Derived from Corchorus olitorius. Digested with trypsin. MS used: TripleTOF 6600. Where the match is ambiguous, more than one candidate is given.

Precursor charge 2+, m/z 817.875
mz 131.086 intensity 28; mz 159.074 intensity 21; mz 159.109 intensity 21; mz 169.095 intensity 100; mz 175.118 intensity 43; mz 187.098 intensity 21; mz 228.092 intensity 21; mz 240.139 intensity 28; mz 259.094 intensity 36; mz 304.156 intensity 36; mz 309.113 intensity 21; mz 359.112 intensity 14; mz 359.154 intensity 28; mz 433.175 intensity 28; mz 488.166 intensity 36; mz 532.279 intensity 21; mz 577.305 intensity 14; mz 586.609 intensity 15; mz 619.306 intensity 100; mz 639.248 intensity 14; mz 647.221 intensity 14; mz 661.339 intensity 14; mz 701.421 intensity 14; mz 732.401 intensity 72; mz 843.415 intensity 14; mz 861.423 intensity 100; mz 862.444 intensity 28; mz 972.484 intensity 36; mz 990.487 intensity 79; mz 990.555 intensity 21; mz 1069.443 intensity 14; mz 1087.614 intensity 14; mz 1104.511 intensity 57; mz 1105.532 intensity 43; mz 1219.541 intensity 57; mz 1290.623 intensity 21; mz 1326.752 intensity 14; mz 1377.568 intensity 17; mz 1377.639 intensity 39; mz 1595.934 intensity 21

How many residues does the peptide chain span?
Residue count: 15.

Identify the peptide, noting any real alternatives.
VSASADNEELSVEER [99%]

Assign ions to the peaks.
175.118,y1
304.156,y2
532.279,y4
619.306,y5
732.401,y6
861.423,y7
990.487,y8
1104.511,y9
1219.541,y10
1290.623,y11
1377.639,y12
843.415,y7-18
972.484,y8-18
169.095,b2-18
240.139,b3-18
159.109,a2
159.074,internal SA
259.094,internal EE
488.166,internal DNEE
1105.532,y9+i

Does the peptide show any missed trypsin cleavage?
None present.

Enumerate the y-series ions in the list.
y1, y2, y4, y5, y6, y7, y8, y9, y10, y11 and y12.

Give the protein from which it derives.
14-3-3 protein (COLO4_12022, A0A1R3K2D9), residues 34 to 48.